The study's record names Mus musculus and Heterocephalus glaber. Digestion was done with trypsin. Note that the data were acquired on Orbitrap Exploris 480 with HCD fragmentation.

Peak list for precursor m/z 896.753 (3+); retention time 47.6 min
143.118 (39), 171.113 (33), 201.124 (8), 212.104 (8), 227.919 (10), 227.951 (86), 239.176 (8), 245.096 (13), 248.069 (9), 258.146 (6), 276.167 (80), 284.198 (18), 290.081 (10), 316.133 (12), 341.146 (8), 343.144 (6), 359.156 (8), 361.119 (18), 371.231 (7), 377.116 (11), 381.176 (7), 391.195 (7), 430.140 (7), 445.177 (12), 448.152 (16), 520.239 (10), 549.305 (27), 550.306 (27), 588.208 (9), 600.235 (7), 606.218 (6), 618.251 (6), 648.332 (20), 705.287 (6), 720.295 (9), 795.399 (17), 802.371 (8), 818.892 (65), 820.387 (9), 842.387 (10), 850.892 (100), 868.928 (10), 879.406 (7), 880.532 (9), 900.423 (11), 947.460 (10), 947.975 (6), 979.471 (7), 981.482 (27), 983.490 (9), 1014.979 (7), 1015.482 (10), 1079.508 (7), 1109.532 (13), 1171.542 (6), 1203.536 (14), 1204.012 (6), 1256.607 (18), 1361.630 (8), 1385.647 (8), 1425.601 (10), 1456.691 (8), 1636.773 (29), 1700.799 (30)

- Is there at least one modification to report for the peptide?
  Yes, it carries carbamidomethylation on C5 and oxidation on M12.

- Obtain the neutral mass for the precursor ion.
  The m/z less the proton mass (1.00728), all multiplied by 3, is 2687.237 Da.

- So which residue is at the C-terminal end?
  Arginine, written R.

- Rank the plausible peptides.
  #1 GILSC[Carbamidomethyl]EASAVPM[Oxidation]AEFQWFKEDTR: firm, 99%

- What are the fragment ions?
  y2 at 276.17; y3 at 391.20; y4 at 520.24; y5 at 648.33; y6 at 795.40; y7 at 981.48; y8 at 1109.53; y9 at 1256.61; y10 at 1385.65; y11 at 1456.69; y12^2 at 802.37; y13 at 1700.80; y13^2 at 850.89; y14^2 at 900.42; y16^2 at 979.47; y17^2 at 1014.98; y18^2 at 1079.51; b2 at 171.11; b3 at 284.20; b4 at 371.23; y13-64 at 1636.77; y13-64^2 at 818.89; y13-17^2 at 842.39; y16-64^2 at 947.46; a2 at 143.12; internal LS at 201.12; internal PM[Oxidation] at 245.10; internal SC[Carbamidomethyl] at 248.07; internal KE at 258.15; internal C[Carbamidomethyl]E at 290.08; internal PM[Oxidation]A at 316.13; internal EASA at 359.16; internal C[Carbamidomethyl]EA at 361.12; internal SC[Carbamidomethyl]E at 377.12; internal PM[Oxidation]AE at 445.18; internal SC[Carbamidomethyl]EA at 448.15; y17^2+i at 1015.48

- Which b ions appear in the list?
  b2, b3 and b4.

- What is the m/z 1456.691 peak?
  That's y11 at m/z 1456.691, in other words the last 11 residues (AEFQWFKEDTR), charge 1+.

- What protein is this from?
  Opioid binding protein/cell adhesion molecule-like (Opcml, G5E8G3, Mus musculus), residues 240 to 262 (shared; other genes: 2).

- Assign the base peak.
  m/z 850.892 = y13^2; the last 13 residues (PMAEFQWFKEDTR), charge 2+.